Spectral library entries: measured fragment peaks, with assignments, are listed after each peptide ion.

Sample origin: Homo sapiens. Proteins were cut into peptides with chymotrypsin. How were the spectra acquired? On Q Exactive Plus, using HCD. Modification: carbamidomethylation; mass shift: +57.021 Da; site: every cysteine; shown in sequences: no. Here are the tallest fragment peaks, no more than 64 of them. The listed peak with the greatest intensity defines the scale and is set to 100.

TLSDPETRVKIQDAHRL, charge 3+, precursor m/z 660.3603
```text
101.0712 (4.3) [imm Q]
110.0712 (1.5) [imm H]
129.1022 (6.8)
130.0650 (1.1)
142.1227 (1.6)
143.1175 (3.5)
159.0913 (1.4)
169.1333 (1.2)
178.0532 (1.4)
187.1439 (100.0) [a2]
201.1232 (1.2) [internal-LS]
210.0249 (3.6)
215.1387 (27.3) [b2]
302.1710 (3.6) [b3]
361.6833 (1.0) [y6-NH3++]
399.1875 (1.6) [b4-H2O]
417.1965 (2.6) [b4]
426.7386 (1.6) [y7++]
446.2673 (1.0)
483.9355 (1.5)
484.2623 (1.1)
496.2982 (12.6) [y4]
515.9571 (1.1)
521.6301 (13.4)
560.3036 (1.9)
560.7792 (1.9)
583.3162 (1.1) [internal-PETRV]
588.9823 (4.2) [y15+++]
611.3245 (4.3) [y5]
612.3386 (2.2) [b11-NH3++]
620.8483 (1.2) [b11++]
622.6647 (1.0)
623.0014 (1.7)
626.6760 (3.4) [y16+++]
654.3564 (5.1) [parent-H2O+++]
668.8928 (11.0) [y11++]
711.4162 (2.2) [internal-PETRVK]
716.3964 (1.5)
716.8921 (1.7)
725.3979 (5.7)
733.4161 (1.8) [y12++]
739.3839 (5.8) [y6]
759.4100 (1.1)
764.4268 (1.0)
766.4029 (1.7)
772.9339 (1.8) [y13-H2O++]
773.4297 (7.4) [y13-NH3++]
781.9403 (97.9) [y13++]
817.4249 (1.2)
817.9218 (1.3)
826.4257 (4.3)
830.9382 (1.4) [y14-NH3++]
839.4539 (10.6) [y14++]
852.4656 (3.4) [y7]
865.4438 (1.1)
873.9681 (2.6) [y15-H2O++]
874.4601 (5.0) [y15-NH3++]
882.9696 (71.2) [y15++]
913.4714 (2.0)
939.5082 (3.0) [y16++]
1061.4847 (1.3)
1067.5853 (3.5)
1269.6409 (3.0)
```
Estimated confidence: very strong

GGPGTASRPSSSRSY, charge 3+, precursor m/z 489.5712
```text
102.0552 (1.6)
110.0715 (5.5)
115.0505 (4.6) [b2]
115.0866 (3.0)
120.0806 (1.5)
127.0867 (7.3) [internal-GP-CO]
129.1023 (17.4)
136.0758 (2.9) [imm Y]
155.0813 (9.1) [internal-GP]
156.0769 (1.6)
159.0759 (1.4) [internal-GT]
172.1076 (1.4)
182.0812 (1.8) [y1]
200.1389 (1.2)
203.1024 (1.4)
212.1023 (4.3) [b3]
227.1138 (1.7)
238.1188 (1.9) [internal-PGT-H2O]
241.1290 (1.2) [a4]
256.1292 (1.9) [internal-PGT]
269.1230 (2.5) [b4]
285.6540 (1.6)
305.1614 (1.2)
352.1612 (2.3) [b5-H2O]
370.1731 (1.6) [b5]
372.7370 (3.0)
391.1986 (1.8) [b9++]
392.1869 (2.2) [y7++]
394.1940 (2.1)
397.2026 (3.0)
413.1996 (3.2)
418.9954 (1.9)
423.2016 (1.8) [b6-H2O]
445.5524 (47.5)
451.4909 (1.5)
451.5558 (56.5) [y13+++]
451.6212 (1.3)
458.5567 (4.0)
464.5602 (3.0)
466.7740 (1.5)
467.7398 (2.2)
475.7813 (2.0)
477.5658 (2.3)
477.8978 (2.3)
480.7678 (1.6)
483.5618 (4.0) [parent-H2O+++]
484.2720 (1.4)
484.7599 (2.2)
494.2517 (1.2)
513.7512 (11.7) [y9++]
518.2652 (2.4)
546.7731 (4.5)
549.2693 (30.8) [y10++]
588.7803 (1.1)
590.7897 (3.6) [b13-H2O++]
599.7938 (37.7) [b13++]
606.2907 (1.6)
609.6529 (1.1)
610.7905 (1.3)
619.2991 (28.7) [y12-H2O++]
628.3046 (100.0) [y12++]
667.8237 (4.8) [y13-H2O++]
676.8311 (12.7) [y13++]
783.3560 (5.8) [y7]
```
Estimated confidence: very strong